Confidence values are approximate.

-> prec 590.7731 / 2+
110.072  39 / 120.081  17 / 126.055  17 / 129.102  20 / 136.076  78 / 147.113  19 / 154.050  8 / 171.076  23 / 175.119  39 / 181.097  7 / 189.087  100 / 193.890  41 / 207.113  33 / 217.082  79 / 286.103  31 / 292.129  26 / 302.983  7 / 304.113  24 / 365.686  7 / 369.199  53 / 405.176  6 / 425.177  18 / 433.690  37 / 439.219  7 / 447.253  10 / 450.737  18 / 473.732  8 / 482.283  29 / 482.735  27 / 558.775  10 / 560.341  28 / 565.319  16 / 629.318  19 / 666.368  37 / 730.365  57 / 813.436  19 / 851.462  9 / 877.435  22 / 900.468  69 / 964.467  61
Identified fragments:
175.119 y1
369.199 y3
482.283 y4
629.318 y5
730.365 y6
365.686 y6++
877.435 y7
439.219 y7++
964.467 y8
482.735 y8++
217.082 b2
304.113 b3
565.319 y5-CH4SO
666.368 y6-CH4SO
813.436 y7-CH4SO
900.468 y8-CH4SO
450.737 y8-CH4SO++
473.732 y8-H2O++
286.103 b3-H2O
189.087 a2
558.775 parent-CH4SO++
110.072 immonium H
120.081 immonium F
Leading candidate: SESFTM[Oxidation]IGHR
Conf.: almost certain, 99%
Molecular formula: C49H77N15O17S | Mass error: -2.2 ppm | Intensity explained: 67% | Taxon: Homo sapiens | Neutral mass: 1179.532 Da

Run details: Origin (species): Homo sapiens. How were the ions fragmented? By HCD.